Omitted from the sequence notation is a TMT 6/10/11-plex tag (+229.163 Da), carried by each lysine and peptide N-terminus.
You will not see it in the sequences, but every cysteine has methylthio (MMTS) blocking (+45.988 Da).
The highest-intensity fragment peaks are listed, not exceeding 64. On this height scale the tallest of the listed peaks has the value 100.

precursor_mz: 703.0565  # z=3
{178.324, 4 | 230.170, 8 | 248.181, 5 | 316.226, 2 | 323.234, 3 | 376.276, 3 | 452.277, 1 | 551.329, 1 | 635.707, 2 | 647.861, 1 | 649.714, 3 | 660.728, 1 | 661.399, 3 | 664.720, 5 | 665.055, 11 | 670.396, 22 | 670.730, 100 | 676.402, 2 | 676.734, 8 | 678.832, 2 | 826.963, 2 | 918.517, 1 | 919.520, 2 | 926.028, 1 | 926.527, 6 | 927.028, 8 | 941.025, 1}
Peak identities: {"y1": 376.276, "y3^2+": 323.234, "y5^2+": 452.277, "precursor-H3PO4^3+": 670.396, "cleaved tag": 230.170}
Call: EKPSHS(+79.97)EEIRK
Probability: 55%
Alternative assignments: EKPS(+79.97)HSEEIRK - 35%
Protein: Cell cycle progression protein 1 (Ccpg1, Q640L3) | Position in protein: 595-605

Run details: Derived from Mus musculus. Experimental condition: strain: C57BL/6J; material: quadriceps muscle; extract: TiO2 phosphopeptide enrichment (acetyl-lysine flow-through); sex: male; mixed groups: young, aged, aged + Corylin, pooled reference. Proteolysis was carried out with trypsin. Instrument: Orbitrap Fusion Lumos.